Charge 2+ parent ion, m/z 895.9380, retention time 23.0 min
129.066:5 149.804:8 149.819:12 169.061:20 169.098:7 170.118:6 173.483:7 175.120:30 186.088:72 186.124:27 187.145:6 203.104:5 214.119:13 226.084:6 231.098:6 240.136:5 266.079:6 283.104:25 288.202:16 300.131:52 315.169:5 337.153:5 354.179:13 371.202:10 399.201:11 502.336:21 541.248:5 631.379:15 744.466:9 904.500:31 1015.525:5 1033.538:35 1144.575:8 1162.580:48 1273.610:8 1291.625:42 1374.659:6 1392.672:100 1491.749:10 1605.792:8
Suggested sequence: GQNVTEEEC(+57.02)LEK(+86.04)IR - 90%
Mods: carbamidomethylation on C9 and hydroxyisobutyrylation on K12; Elemental formula: C73H123N21O29S; Precursor mass error: +5.5 ppm; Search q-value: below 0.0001; Neutral mass: 1789.861 Da
Peak assignments: {"169.061": "b2-NH3", "175.120": "y1", "186.088": "b2", "186.124": "internal NV-CO", "203.104": "internal TE-CO", "214.119": "internal NV", "231.098": "internal TE", "283.104": "b3-NH3", "288.202": "y2", "300.131": "b3", "315.169": "internal NVT", "371.202": "a4", "399.201": "b4", "502.336": "y3", "631.379": "y4", "744.466": "y5", "904.500": "y6", "1015.525": "y7-H2O", "1033.538": "y7", "1144.575": "y8-H2O", "1162.580": "y8", "1273.610": "y9-H2O", "1291.625": "y9", "1374.659": "y10-H2O", "1392.672": "y10", "1491.749": "y11", "1605.792": "y12"}

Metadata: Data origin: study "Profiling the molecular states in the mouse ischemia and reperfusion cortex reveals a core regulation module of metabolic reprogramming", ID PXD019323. Sampled organism(s): Mus musculus. Proteins were subjected to digestion with trypsin. The fragmentation method was HCD, and the measurements were made on Q Exactive Plus.